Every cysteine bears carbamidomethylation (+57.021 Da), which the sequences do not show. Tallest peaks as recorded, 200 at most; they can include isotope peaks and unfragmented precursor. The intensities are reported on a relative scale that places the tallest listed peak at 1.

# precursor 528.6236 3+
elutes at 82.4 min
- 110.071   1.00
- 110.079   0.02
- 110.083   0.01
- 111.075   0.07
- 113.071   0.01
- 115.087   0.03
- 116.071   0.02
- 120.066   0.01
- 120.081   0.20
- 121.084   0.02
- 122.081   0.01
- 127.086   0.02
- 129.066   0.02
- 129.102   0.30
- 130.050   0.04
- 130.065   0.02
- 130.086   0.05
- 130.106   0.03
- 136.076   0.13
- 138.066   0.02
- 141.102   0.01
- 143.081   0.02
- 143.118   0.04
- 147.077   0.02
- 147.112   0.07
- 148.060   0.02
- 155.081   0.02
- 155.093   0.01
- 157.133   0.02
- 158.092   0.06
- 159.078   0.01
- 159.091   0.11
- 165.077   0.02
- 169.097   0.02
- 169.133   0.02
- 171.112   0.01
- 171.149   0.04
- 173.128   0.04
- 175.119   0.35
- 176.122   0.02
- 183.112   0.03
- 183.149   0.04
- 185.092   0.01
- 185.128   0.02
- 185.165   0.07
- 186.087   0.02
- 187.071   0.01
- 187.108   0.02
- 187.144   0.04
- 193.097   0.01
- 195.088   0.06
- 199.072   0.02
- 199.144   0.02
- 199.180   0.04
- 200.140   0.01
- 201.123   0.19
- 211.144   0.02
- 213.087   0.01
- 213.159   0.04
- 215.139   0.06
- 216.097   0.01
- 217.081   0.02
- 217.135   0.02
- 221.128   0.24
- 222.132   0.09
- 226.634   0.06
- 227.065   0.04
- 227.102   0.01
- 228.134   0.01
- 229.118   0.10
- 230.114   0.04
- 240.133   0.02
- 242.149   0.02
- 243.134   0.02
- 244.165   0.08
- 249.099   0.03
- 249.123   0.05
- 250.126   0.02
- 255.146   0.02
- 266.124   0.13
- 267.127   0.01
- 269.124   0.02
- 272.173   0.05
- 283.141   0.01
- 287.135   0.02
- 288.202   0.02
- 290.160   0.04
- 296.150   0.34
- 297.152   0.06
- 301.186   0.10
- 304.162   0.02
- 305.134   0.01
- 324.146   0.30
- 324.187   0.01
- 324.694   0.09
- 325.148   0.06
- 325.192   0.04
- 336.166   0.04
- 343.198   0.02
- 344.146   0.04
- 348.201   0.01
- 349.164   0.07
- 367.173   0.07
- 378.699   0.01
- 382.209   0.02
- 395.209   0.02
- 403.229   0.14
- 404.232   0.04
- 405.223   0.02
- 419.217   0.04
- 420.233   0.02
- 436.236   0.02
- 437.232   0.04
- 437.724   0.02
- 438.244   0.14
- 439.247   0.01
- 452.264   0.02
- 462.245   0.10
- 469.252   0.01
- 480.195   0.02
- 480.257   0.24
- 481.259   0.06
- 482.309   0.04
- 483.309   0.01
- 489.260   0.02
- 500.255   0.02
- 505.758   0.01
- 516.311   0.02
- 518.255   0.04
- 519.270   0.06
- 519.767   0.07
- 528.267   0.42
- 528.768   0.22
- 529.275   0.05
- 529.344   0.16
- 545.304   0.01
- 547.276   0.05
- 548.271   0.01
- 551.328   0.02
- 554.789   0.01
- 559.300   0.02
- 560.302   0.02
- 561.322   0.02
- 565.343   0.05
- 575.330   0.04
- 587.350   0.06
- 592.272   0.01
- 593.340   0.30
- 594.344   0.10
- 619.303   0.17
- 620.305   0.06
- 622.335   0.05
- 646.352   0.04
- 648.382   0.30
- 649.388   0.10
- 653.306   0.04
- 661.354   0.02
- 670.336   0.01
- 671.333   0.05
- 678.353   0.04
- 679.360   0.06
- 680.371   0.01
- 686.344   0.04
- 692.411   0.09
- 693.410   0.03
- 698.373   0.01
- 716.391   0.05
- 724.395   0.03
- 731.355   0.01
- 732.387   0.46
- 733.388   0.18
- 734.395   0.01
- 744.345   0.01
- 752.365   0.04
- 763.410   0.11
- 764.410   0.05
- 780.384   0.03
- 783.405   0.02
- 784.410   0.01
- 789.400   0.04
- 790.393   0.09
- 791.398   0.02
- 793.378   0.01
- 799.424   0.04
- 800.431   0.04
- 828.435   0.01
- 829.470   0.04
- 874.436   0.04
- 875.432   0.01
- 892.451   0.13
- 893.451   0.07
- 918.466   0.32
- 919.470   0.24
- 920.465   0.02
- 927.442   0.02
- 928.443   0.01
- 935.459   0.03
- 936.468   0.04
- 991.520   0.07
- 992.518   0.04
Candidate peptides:
1. HQTIIVEDPIHGPK: 0.99
PTMs: none
Elemental formula: C71H114N20O21
Error: +1.4 ppm
Backbone bonds with an ion: 12 of 13
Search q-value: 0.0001
Matched peaks:
| m/z | ion |
|---|---|
| 147.112 | y1 |
| 244.165 | y2 |
| 301.186 | y3 |
| 438.244 | y4 |
| 551.328 | y5 |
| 648.382 | y6 |
| 324.694 | y6++ |
| 763.410 | y7 |
| 382.209 | y7++ |
| 892.451 | y8 |
| 991.520 | y9 |
| 266.124 | b2 |
| 367.173 | b3 |
| 480.257 | b4 |
| 593.340 | b5 |
| 692.411 | b6 |
| 936.468 | b8 |
| 129.102 | y1-H2O |
| 130.086 | y1-NH3 |
| 420.233 | y4-H2O |
| 874.436 | y8-H2O |
| 437.724 | y8-H2O++ |
| 249.099 | b2-NH3 |
| 349.164 | b3-H2O |
| 462.245 | b4-H2O |
| 575.330 | b5-H2O |
| 918.466 | b8-H2O |
| 452.264 | a4 |
| 565.343 | a5 |
| 127.086 | int(GP-CO) |
| 155.081 | int(GP) |
| 183.149 | int(PI-CO) |
| 185.092 | int(DP-CO) |
| 185.165 | int(IV-CO) |
| 187.144 | int(TI-CO) |
| 195.088 | int(HG) |
| 201.123 | int(VE-CO) |
| 211.144 | int(PI) |
| 213.087 | int(DP) |
| 213.159 | int(IV) |
| 215.139 | int(TI) |
| 229.118 | int(VE) |
| 230.114 | int(QT) |
| 343.198 | int(QTI) |
| 344.146 | int(VED) |
| 348.201 | int(PIH) |
| 405.223 | int(PIHG) |
| 110.071 | Imm-H |
| 111.075 | Imm-H 13C |
| 267.127 | b2 13C |
| 325.192 | y6++ 13C |
| 439.247 | y4 13C |
| 481.259 | b4 13C |
| 594.344 | b5 13C |
| 649.388 | y6 13C |
| 693.410 | b6 13C |
| 764.410 | y7 13C |
| 875.432 | y8-H2O 13C |
| 893.451 | y8 13C |
| 919.470 | b8-H2O 13C |
| 992.518 | y9 13C |
Probable second peptide in the scan: HWITDVER, charge 2, m/z 528.27; its peaks: y1 175.119, y2 304.162, b2 324.146, y3 403.229, b3 437.232, y4 518.255, y5 619.303, b5 653.306, y6 732.387

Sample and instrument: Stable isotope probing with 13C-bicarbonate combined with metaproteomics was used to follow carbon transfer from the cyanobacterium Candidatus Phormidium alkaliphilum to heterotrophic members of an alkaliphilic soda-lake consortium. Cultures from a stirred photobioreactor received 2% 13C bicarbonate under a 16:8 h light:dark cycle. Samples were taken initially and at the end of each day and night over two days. Recorded for this sample: organism: cyanobacterial consortium (Candidatus Phormidium alkaliphilum with heterotrophic bacteria); material: cell pellet; treatment: 13C-bicarbonate (2% 13C); setting: stirred photobioreactor, 16:8 h light:dark. The digest was prepared with trypsin. Spectra were recorded on Q Exactive using HCD fragmentation.